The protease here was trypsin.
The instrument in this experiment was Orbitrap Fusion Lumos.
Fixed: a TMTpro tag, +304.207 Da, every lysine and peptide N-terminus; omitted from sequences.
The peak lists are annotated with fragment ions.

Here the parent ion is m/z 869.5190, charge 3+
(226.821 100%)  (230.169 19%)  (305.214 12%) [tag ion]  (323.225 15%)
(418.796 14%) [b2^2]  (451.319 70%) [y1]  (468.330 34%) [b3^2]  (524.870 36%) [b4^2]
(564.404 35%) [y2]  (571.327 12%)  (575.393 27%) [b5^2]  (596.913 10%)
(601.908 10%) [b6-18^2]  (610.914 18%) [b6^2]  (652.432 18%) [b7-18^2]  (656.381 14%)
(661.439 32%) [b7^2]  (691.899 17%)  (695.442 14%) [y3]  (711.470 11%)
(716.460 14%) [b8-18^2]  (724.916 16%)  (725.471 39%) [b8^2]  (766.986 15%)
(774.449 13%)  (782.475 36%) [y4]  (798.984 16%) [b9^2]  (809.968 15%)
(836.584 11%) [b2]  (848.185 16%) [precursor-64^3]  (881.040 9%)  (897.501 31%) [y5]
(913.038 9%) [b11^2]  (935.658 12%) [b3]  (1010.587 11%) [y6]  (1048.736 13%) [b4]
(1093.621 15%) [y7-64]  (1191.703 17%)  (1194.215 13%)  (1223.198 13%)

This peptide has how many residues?
The peptide has 15 residues.

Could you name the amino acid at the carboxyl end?
Lysine (K)

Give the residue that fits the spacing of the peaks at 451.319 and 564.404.
The step is 113.085; leucine or isoleucine (L/I) has residue mass 113.084 and matches it.

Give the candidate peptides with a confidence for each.
KVVITATQM[+15.9949]LDSMIK (0.99)

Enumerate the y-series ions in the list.
y1, y2, y3, y4, y5 and y6.

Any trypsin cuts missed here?
1 skipped, after K1.

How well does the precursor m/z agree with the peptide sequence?
The m/z calculates to 869.5196, so the error is -0.6 ppm.

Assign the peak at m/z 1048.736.
m/z 1048.736 is assigned as b4, that is, the first 4 residues (KVVI), charge 1+.